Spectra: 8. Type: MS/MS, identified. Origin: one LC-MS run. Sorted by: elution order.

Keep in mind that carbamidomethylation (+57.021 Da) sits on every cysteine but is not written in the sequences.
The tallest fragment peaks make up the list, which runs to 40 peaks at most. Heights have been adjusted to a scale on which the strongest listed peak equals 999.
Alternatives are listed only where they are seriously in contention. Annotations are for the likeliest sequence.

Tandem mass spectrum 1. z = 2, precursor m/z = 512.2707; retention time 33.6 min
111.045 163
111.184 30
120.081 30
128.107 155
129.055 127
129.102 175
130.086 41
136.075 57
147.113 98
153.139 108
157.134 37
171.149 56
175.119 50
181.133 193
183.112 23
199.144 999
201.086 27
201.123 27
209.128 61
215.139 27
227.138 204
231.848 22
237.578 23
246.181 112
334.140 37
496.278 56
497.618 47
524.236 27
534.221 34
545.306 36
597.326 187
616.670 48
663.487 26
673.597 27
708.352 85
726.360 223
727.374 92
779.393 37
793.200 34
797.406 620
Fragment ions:
a2	199.144
y7	797.406
y6	726.360
b2	227.138
y5	597.326
y1-H2O	129.102
y2	246.181
y1	147.113
y6-H2O	708.352
b2-H2O	209.128
Y immonium	136.075
y4	496.278
y1-NH3	130.086
y7-H2O	779.393
int AE	201.086
What it could be: {"(ac)-ALAETSYVK": "99%"}
Calculated monoisotopic mass: 1022.5284 Da
Mass error: -1.5 ppm

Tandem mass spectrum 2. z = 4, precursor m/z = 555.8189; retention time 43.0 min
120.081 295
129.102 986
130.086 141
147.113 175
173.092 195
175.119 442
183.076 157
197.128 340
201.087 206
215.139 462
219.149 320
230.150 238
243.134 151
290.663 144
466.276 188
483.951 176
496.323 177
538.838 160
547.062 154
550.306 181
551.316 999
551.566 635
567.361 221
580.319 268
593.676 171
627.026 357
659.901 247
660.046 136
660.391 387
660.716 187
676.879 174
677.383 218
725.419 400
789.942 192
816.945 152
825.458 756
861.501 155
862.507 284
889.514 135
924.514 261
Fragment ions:
precursor-H2O++++	551.316
y13++	825.458
precursor-NH3++++	551.566
a2	215.139
y1	175.119
y11++	725.419
y15+++	627.026
y4	580.319
y10++	659.901
int TK	230.150
int AE	201.087
int AE-CO	173.092
y12++	789.942
y3	466.276
y11+++	483.951
y8++	538.838
int AE-H2O	183.076
y13-NH3++	816.945
b2	243.134
y4++	290.663
y16+++	660.046
y14++	889.514
What it could be: {"ELVTKAEMLERVIKNYKR": "99%"}
Calculated monoisotopic mass: 2219.2460 Da
Mass error: +0.2 ppm
Protein match: Melanoma-associated antigen 4 (MAGEA4, P43358)

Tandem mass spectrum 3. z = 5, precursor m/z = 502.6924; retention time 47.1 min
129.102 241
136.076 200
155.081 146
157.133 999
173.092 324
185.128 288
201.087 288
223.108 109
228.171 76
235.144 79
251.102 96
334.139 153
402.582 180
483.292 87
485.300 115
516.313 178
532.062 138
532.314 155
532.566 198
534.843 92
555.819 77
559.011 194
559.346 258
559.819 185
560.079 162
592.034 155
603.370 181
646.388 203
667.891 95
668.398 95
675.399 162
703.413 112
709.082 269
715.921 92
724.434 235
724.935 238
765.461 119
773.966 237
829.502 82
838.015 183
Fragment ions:
a2	157.133
int AE-CO	173.092
b2	185.128
int AE	201.087
y18+++	709.082
y14+++ M+1	559.346
y12++ M+1	724.935
y13++	773.966
y12++	724.434
y16+++	646.388
Y immonium	136.076
y14+++	559.011
y14++	838.015
y10++	603.370
y10+++	402.582
y13+++	516.313
y17+++	675.399
y15+++	592.034
y13-NH3++	765.461
int SY-CO	223.108
int SY	251.102
y11++ M+1	668.398
y11++	667.891
y9++	534.843
y12-NH3++	715.921
y12+++	483.292
y14-NH3++	829.502
a3	228.171
What it could be: {"ALAETSYVKVLEHVVRVNARVR": "99%"}
Calculated monoisotopic mass: 2508.4289 Da
Mass error: -1.3 ppm

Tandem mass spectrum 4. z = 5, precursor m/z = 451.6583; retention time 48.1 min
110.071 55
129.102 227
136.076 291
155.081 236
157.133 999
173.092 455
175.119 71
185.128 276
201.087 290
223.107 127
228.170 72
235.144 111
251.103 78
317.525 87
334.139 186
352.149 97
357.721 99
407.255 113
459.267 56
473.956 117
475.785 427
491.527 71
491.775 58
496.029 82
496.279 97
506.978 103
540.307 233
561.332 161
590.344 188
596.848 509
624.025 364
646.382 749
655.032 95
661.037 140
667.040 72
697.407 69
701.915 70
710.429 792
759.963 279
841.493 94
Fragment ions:
a2	157.133
y12++	710.429
y11++	646.382
y10++	596.848
int AE-CO	173.092
y8++	475.785
y16+++	624.025
Y immonium	136.076
int AE	201.087
y13++	759.963
b2	185.128
y9++	540.307
y15+++	590.344
int TSY-H2O	334.139
y14+++	561.332
int SY-CO	223.107
y12+++	473.956
y7++	407.255
y13+++	506.978
y6++	357.721
int TSY	352.149
y14++	841.493
y8+++	317.525
int SY	251.103
a3	228.170
y17+++	667.040
y1	175.119
y12-NH3++	701.915
y6-NH3	697.407
y4	459.267
H immonium	110.071
What it could be: {"ALAETSYVKVLEHVVRVNAR": "99%"}
Calculated monoisotopic mass: 2253.2593 Da
Mass error: -1.9 ppm

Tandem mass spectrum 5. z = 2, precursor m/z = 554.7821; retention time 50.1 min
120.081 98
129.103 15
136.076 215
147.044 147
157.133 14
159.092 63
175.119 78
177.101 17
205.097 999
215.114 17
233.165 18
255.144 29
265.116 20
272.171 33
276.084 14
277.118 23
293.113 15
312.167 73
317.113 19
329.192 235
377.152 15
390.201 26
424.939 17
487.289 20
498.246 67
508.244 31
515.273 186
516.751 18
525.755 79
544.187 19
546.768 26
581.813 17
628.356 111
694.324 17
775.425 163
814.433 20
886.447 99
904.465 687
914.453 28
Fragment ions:
y3	329.192
Y immonium	136.076
y4	515.273
y6	775.425
y5	628.356
y7-NH3	886.447
F immonium	120.081
y1	175.119
y3-NH3	312.167
y4-NH3	498.246
W immonium	159.092
y2	272.171
y2-NH3	255.144
b2-NH3	317.113
What it could be: {"(ac)-YQFLWGPR": "99%"}
Calculated monoisotopic mass: 1107.5502 Da
Mass error: -0.5 ppm

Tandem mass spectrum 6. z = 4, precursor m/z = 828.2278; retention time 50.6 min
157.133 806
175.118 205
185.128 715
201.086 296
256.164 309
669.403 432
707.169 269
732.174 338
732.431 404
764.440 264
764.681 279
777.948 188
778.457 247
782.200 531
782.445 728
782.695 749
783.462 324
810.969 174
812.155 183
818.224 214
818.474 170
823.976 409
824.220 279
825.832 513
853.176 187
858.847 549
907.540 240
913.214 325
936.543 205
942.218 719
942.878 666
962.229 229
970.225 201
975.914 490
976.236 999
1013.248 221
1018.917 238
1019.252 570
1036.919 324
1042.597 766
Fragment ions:
a2	157.133
y27+++	1042.597
y27++++ M+2	782.695
y27++++ M+1	782.445
y24+++	942.218
b2	185.128
y26+++ M+1	1019.252
y22+++	858.847
y27++++	782.200
y21+++	825.832
y25+++	975.914
y17+++	669.403
precursor-NH3++++	823.976
y23+++	913.214
b3	256.164
int AE	201.086
precursor-NH3++++ M+1	824.220
y26++++	764.440
y26+++	1018.917
y1	175.118
What it could be: {"ALAETSYVKVLEHVVRVNARVRIAYPSLR": "90%"}
Calculated monoisotopic mass: 3308.8833 Da
Mass error: -0.4 ppm
Protein match: Melanoma-associated antigen 4 (MAGEA4, P43358)

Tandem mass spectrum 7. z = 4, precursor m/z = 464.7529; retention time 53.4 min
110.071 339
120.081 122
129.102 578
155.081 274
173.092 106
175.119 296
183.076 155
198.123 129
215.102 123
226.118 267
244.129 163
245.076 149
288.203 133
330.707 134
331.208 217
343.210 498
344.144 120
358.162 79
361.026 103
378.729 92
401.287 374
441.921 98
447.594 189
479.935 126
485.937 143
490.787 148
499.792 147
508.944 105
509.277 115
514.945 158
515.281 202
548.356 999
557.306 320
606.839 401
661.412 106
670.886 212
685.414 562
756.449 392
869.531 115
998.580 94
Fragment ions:
y4	548.356
y5	685.414
y5++	343.210
y10++	606.839
y6	756.449
y3	401.287
H immonium	110.071
y9++	557.306
y1	175.119
y11++	670.886
y13+++ M+1	515.281
y11+++	447.594
int N(deam)K	244.129
y13+++	514.945
b2-H2O	183.076
int DE	245.076
y8-H2O++	490.787
y8++	499.792
y12+++	485.937
y2	288.203
int VD	215.102
F immonium	120.081
int VDE	344.144
y7	869.531
a2	173.092
y8	998.580
y6++	378.729
int DEL	358.162
What it could be: {"EALSN(deam)KVDELAHFLLR": "99%"}
Calculated monoisotopic mass: 1854.9840 Da
Mass error: -0.8 ppm
Protein match: Melanoma-associated antigen 4 (MAGEA4, P43358)

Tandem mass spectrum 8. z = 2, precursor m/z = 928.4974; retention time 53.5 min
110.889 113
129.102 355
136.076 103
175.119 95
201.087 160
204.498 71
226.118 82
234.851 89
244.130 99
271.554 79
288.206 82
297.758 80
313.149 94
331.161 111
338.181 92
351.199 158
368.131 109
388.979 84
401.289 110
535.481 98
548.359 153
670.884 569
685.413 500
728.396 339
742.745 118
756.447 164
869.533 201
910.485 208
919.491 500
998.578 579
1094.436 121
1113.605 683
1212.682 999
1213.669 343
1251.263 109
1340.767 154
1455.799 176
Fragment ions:
y10	1212.682
y9	1113.605
y8	998.578
y11++	670.884
y5	685.413
precursor-H2O++	919.491
y12++	728.396
y7	869.533
y12	1455.799
y6	756.447
b2	201.087
y11	1340.767
y4	548.359
int SN(deam)K	331.161
y3	401.289
int N(deam)K	244.130
y1	175.119
int SN(deam)K-H2O	313.149
y2	288.206
What it could be: {"EALSN(deam)KVDELAHFLLR": "99%"}
Calculated monoisotopic mass: 1854.9840 Da
Mass error: -2.0 ppm
Protein match: Melanoma-associated antigen 4 (MAGEA4, P43358)

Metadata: The material is from Homo sapiens. Proteolysis: trypsin. The fragments were produced by HCD.